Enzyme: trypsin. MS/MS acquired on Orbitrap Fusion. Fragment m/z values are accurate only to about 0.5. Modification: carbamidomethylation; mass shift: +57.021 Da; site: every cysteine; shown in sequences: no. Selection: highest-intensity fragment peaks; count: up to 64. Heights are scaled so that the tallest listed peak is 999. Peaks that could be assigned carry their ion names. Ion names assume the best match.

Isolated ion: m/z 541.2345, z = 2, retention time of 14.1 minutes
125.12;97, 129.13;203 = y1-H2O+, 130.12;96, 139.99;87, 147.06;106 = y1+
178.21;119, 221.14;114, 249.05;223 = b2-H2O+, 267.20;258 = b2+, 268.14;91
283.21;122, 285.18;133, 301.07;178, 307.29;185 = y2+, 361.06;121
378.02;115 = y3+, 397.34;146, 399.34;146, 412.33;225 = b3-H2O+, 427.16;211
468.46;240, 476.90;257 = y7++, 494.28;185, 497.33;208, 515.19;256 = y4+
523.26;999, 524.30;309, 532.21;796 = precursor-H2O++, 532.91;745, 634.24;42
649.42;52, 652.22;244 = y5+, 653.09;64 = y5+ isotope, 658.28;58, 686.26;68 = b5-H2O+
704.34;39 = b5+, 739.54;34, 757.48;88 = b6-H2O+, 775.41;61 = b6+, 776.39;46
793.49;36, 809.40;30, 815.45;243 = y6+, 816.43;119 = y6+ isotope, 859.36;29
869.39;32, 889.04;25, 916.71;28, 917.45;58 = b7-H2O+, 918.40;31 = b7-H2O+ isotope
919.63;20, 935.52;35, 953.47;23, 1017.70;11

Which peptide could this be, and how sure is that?
EHYHHACK
Assignment confidence: confident, 99%